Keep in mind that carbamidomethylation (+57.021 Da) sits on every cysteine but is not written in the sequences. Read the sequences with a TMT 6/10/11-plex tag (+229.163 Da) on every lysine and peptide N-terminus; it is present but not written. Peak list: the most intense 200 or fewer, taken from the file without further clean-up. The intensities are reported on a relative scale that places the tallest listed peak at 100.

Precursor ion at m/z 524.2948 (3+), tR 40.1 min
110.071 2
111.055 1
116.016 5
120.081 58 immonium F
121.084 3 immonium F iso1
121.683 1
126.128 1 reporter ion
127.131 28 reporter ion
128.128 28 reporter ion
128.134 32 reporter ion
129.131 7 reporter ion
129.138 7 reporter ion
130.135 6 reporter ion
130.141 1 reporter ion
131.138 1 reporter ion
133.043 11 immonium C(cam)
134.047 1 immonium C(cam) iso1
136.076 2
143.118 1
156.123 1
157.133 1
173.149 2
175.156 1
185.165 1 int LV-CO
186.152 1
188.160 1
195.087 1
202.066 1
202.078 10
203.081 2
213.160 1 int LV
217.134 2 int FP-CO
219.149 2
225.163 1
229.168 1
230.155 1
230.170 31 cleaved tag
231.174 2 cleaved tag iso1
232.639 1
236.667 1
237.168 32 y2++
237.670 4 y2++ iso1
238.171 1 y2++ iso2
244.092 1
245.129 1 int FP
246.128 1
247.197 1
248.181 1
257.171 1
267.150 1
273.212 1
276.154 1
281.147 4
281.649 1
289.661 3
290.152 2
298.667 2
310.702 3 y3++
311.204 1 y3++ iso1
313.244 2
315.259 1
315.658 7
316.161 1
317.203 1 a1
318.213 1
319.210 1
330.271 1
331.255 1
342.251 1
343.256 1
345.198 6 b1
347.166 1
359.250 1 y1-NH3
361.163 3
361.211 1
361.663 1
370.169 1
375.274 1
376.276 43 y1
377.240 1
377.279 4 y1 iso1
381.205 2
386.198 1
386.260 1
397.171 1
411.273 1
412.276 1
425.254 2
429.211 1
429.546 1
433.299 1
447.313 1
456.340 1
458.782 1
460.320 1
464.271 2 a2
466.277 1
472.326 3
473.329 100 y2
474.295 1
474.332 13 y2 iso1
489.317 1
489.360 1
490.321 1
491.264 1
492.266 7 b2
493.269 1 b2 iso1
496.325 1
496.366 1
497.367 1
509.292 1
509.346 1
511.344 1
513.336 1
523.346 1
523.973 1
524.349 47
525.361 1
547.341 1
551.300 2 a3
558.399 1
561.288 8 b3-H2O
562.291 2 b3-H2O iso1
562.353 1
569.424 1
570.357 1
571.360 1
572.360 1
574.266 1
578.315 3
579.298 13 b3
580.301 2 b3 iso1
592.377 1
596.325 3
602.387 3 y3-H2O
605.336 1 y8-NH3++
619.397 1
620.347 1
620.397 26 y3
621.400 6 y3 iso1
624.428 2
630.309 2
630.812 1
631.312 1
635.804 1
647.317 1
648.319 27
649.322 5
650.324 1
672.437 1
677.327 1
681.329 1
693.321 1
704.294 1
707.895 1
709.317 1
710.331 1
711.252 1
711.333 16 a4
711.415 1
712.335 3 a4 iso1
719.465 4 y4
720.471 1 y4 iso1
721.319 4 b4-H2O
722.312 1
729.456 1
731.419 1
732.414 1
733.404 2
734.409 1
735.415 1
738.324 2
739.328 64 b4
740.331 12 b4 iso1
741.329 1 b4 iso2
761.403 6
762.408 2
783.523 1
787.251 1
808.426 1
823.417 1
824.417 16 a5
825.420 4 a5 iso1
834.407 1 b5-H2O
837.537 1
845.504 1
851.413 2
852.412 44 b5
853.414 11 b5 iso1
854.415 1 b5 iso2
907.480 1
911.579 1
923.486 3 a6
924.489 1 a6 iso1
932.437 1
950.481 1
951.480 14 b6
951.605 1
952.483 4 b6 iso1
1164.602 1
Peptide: DFSCLVFPK
Match confidence: 0.99
Also possible: n/a
Modified residues: only the fixed ones
Elemental formula: C68[13C]8H117N13[15N]2O18S
Mass error: -0.3 ppm
Matched intensity: 76%
Bond coverage: 8 of 8
Measured neutral mass: 1569.863 Da

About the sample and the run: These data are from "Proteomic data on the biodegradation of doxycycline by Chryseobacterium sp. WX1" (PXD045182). Sample origin: Chryseobacterium sp. P567. Cleavage enzyme: trypsin. Instrument: Orbitrap Exploris 480 (fragmentation by HCD).